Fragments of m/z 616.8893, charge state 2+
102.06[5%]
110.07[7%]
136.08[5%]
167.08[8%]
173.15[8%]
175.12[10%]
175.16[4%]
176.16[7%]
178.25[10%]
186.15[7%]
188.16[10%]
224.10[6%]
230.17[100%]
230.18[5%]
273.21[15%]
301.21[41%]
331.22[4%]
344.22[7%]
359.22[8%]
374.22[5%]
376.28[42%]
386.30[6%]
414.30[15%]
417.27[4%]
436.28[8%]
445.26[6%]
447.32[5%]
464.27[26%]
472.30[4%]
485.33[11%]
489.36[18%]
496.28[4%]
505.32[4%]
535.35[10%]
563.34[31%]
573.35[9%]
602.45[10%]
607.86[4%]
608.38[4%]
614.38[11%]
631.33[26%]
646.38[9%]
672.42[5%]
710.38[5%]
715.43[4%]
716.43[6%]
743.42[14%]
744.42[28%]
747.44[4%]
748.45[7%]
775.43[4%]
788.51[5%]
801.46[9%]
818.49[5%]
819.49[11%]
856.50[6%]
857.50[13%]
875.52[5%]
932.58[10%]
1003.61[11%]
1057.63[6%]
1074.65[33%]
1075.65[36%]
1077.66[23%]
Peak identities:
- y1 +K(+229.16), 376.28
- y2 +L, 489.36
- y3 +L, 602.45
- y5 +AD, 788.51
- b1 +(+229.16)-N, 344.22
- b2 +T, 445.26
- b4 +AD, 631.33
- b5 +L, 744.42
- b6 +L, 857.50
- y6-18^2, 436.28
- a2, 417.27
- parent-17^2, 608.38
- tag ion, 230.17
Leading candidate: (+229.16)-NTADLLK(+229.16) [fairly confident]
Chemical formula: C49[13C]8H99N11[15N]2O16 | Precursor error: +8.0 ppm | Intensity explained: 34% | Backbone bonds with an ion: 5 of 6 | Species: Desulfitobacterium hafniense | Precursor neutral mass: 1231.764 Da

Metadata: The biological material was derived from Desulfitobacterium hafniense DCB-2. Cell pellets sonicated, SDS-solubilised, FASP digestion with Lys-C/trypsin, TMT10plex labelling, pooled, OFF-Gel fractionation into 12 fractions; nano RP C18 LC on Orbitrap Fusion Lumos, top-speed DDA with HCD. Conditions of this sample: strain: DCB-2; material: cells; extract: OFF-Gel peptide fraction; fraction: 02. Protease: trypsin. MS instrument: Orbitrap Fusion Lumos | fragmentation: HCD.